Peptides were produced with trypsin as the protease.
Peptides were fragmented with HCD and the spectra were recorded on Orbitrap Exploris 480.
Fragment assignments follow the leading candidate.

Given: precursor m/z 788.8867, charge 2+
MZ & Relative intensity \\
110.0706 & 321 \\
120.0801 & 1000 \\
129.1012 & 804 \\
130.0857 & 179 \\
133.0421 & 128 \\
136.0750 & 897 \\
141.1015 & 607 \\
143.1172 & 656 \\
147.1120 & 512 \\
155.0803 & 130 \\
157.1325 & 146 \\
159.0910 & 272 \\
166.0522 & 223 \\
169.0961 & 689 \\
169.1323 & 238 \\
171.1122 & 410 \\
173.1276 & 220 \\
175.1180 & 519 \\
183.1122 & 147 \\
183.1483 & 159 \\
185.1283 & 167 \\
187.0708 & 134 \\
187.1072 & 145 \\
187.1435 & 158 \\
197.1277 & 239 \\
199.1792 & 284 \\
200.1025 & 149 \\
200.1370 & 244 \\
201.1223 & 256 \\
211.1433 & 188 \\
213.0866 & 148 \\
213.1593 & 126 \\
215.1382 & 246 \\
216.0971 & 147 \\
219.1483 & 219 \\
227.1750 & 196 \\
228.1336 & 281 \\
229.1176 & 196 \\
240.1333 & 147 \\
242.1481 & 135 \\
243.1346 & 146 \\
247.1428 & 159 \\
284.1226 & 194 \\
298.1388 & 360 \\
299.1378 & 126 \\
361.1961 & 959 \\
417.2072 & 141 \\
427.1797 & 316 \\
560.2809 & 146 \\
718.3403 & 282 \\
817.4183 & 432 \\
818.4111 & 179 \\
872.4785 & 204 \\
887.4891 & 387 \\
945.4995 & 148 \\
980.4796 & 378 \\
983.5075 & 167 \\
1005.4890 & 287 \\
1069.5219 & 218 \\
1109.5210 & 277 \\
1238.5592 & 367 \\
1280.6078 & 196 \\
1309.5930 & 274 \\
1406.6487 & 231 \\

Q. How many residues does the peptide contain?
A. 13 residues.

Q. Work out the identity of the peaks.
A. 175.1180 = y1, 361.1961 = y2, 718.3403 = y5, 817.4183 = y6, 980.4796 = y7, 1109.5210 = y8, 1238.5592 = y9, 1309.5930 = y10, 1406.6487 = y11, 171.1122 = b2, 143.1172 = a2, 298.1388 = internal PAE, 427.1797 = internal PAEE, 136.0750 = imm. Y, 159.0910 = imm. W

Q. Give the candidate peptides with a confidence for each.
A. AVPAEEYVEIDWR
Match confidence: firm

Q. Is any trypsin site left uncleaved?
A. It has none.

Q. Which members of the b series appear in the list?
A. b2.